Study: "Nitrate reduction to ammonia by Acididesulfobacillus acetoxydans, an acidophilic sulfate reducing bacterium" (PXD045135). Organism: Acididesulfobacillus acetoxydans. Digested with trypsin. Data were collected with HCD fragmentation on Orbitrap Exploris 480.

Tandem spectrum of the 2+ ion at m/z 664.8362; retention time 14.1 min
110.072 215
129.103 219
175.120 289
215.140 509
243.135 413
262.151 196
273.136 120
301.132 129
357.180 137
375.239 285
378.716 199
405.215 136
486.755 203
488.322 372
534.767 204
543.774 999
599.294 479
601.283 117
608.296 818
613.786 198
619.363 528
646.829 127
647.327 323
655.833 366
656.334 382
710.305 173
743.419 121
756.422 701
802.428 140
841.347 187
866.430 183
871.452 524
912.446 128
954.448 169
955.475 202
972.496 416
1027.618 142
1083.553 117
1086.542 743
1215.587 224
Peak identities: 175.120 [y1], 262.151 [y2], 375.239 [y3], 488.322 [y4], 619.363 [y5], 756.422 [y6], 378.716 [y6(2+)], 871.452 [y7], 972.496 [y8], 486.755 [y8(2+)], 1086.542 [y9], 543.774 [y9(2+)], 1215.587 [y10], 608.296 [y10(2+)], 243.135 [b2], 357.180 [b3], 710.305 [b6], 841.347 [b7], 954.448 [b8], 955.475 [y8-NH3], 534.767 [y9-H2O(2+)], 599.294 [y10-H2O(2+)], 215.140 [a2], 655.833 [prec-H2O(2+)], 656.334 [prec-NH3(2+)], 110.072 [imm. H]
Rank 1: IENTDHMILSR 99%
Elemental formula: C55H93N17O19S; Matched intensity: 82%; Bond coverage: 10 of 10; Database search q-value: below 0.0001; From protein: Co-chaperonin GroES (groES, A0A8S0X5N0); Protein's organism: Acididesulfobacillus acetoxydans; Neutral mass: 1327.658 Da